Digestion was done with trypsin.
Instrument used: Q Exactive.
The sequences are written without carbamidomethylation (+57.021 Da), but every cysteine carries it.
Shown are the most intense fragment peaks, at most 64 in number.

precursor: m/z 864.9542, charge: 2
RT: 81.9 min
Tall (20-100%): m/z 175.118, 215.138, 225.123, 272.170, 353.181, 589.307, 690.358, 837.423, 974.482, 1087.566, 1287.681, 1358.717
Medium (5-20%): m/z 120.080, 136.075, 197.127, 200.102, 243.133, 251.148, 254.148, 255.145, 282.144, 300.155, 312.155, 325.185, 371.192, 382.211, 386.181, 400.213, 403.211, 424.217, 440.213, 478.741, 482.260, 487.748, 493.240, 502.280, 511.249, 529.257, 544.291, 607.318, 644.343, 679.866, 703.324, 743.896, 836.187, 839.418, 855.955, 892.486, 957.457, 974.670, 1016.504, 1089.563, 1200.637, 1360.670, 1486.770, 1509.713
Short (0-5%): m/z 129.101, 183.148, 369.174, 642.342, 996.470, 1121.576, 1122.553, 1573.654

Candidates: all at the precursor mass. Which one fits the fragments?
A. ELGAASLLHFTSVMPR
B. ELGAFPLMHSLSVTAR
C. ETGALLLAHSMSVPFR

ELGAASLLHFTSVMPR, choice A. The number of matched b and y ions is 24 for A, 8 for B and 1 for C.

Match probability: 0.99
Peak identities: 175.118 [y1]; 272.170 [y2]; 403.211 [y3]; 502.280 [y4]; 589.307 [y5]; 690.358 [y6]; 837.423 [y7]; 974.482 [y8]; 487.748 [y8++]; 1087.566 [y9]; 544.291 [y9++]; 1200.637 [y10]; 1287.681 [y11]; 644.343 [y11++]; 1358.717 [y12]; 679.866 [y12++]; 1486.770 [y14]; 743.896 [y14++]; 243.133 [b2]; 300.155 [b3]; 371.192 [b4]; 529.257 [b6]; 642.342 [b7]; 892.486 [b9]; 255.145 [y2-NH3]; 386.181 [y3-NH3]; 957.457 [y8-NH3]; 478.741 [y8-H2O++]; 225.123 [b2-H2O]; 282.144 [b3-H2O]; 353.181 [b4-H2O]; 424.217 [b5-H2O]; 511.249 [b6-H2O]; 215.138 [a2]; 855.955 [parent-H2O++]; 200.102 [int(GAA)]; 251.148 [int(LH)]; 120.080 [F immonium]